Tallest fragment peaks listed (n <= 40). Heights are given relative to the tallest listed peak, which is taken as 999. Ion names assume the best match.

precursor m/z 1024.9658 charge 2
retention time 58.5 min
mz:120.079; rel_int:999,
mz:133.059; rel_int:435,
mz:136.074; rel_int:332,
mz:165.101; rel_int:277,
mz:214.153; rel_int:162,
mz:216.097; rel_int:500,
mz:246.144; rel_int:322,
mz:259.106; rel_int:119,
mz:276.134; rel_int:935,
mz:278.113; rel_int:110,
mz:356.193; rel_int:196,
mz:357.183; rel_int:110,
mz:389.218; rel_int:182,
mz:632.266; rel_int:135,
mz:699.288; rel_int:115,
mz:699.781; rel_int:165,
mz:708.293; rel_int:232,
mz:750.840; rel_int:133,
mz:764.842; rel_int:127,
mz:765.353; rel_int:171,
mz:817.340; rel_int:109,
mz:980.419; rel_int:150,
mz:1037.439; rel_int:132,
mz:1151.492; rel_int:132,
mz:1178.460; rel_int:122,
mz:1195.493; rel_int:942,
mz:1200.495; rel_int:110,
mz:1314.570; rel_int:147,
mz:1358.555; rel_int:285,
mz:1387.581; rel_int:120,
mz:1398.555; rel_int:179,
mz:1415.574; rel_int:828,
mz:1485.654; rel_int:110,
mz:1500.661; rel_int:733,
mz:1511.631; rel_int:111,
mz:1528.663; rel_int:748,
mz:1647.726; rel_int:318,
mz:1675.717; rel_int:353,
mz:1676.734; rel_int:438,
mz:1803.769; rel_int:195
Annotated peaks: immonium F (120.079), b(11)+ (1195.493), internal FQ (276.134), b(13)+ (1415.574), b(14)+ (1528.663), a(14)+ (1500.661), b(2)+ (216.097), b(15)+ M+1 (1676.734), y(1)+ (133.059), b(15)+ (1675.717), immonium Y (136.074), y(2)+ (246.144), a(15)+ (1647.726), b(12)+ (1358.555), b(13)++ (708.293), y(3)-H2O+ (356.193), b(16)+ (1803.769), internal IFQ (389.218), b(13)-NH3+ (1398.555), b(13)-NH3++ (699.781), b(14)++ (764.842), b(11)-NH3+ (1178.460), a(13)+ (1387.581), b(13)-H2O++ (699.288), b(14)-NH3+ (1511.631), internal NY (278.113)
Peptide call: TNYNAGDRSTDYGIFQIN, 90%
Modifications: none
Mass error: -3.2 ppm
Intensity explained: 83%
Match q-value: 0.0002
Precursor neutral mass: 2047.917 Da

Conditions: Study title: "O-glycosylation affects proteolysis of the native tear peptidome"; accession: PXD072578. The sample was obtained from Homo sapiens. Protease: none. Instrument: Orbitrap Eclipse (fragmentation by HCD).